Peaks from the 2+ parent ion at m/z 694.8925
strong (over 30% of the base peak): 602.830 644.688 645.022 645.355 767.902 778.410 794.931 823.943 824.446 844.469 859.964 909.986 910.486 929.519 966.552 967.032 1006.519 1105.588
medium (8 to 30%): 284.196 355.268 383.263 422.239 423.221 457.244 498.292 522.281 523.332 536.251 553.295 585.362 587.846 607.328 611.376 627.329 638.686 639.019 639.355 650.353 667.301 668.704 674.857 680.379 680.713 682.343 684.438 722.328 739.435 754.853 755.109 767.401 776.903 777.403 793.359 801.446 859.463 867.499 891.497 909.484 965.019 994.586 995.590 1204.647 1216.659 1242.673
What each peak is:
284.196  b3
355.268  a4
383.263  b4
423.221  y3
498.292  b5
553.295  y9 2+
602.830  y10 2+
611.376  b6
650.353  y5
739.435  b7
778.410  y6
867.499  b8
891.497  y7
966.552  b9
1006.519  y8
1105.588  y9
1204.647  y10
1242.673  b11
Candidate: IAVVDIQQVFQ(+0.98)K
Est. probability: 85%
Alternative assignments: IAVVDIQQ(+0.98)VFQK, probability 10%
Localization is not certain.
Modified residues: deamidation on Q11
Formula: C64H105N15O19
Theoretical neutral mass: 1387.7711 Da
Mass error: -0.5 ppm
Explained intensity: 28%
Bond coverage: 9 of 11
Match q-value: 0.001
Stretches of unproven order: I1-A2, F10-Q11

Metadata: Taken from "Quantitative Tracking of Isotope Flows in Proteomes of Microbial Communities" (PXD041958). Sample conditions: organism: acid mine drainage microbial community; material: biofilm; time: time point 0; setting: laboratory bioreactor, 40 °C, aerobic. Enzymatic digestion was performed using trypsin. Which instrument and fragmentation? LTQ Orbitrap Velos and CID.